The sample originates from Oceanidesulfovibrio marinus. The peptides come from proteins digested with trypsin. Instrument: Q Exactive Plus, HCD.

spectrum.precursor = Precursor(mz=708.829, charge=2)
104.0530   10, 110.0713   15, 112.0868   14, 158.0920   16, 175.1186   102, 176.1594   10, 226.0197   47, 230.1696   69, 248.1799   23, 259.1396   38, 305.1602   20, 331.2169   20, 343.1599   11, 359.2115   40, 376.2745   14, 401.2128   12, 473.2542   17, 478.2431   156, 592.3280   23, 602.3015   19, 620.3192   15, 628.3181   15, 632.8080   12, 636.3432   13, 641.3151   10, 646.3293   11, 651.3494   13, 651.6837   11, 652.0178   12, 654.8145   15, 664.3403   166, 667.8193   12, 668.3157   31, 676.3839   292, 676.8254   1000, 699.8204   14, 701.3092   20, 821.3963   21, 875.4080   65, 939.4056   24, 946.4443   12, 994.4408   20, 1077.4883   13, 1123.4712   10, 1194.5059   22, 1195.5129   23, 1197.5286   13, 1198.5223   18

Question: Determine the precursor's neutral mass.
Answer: Neutral mass: 1415.643 Da; formula: (m/z − 1.00728) × 2.

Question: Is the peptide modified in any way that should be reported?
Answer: Yes. Modification entry: a TMT 6/10/11-plex tag on the N-terminus and oxidation on M5.

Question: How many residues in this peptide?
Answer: A total of 10 residues.

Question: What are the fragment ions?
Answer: y1 (175.1186) | y4 (478.2431) | b1 (359.2115) | b2 (473.2542) | b3 (620.3192) | b6 (939.4056) | y1-NH3 (158.0920) | y2-NH3 (259.1396) | y9-CH4SO (994.4408) | b6-CH4SO (875.4080) | b7-CH4SO (946.4443) | b8-CH4SO (1077.4883) | b8-H2O (1123.4712) | a1 (331.2169) | a3 (592.3280) | prec-CH4SO^2 (676.8254) | prec-H2O^2 (699.8204) | immonium M (104.0530) | immonium R-NH3 (112.0868) | cleaved tag (230.1696)

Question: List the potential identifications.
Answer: [TMT6plex]-ENFGM[Oxidation]DAMTR 99%

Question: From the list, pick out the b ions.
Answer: b1, b2, b3 and b6.

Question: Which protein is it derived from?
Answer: Heme b synthase (ahbD, A0A6P1ZKC5), residues 293 to 302.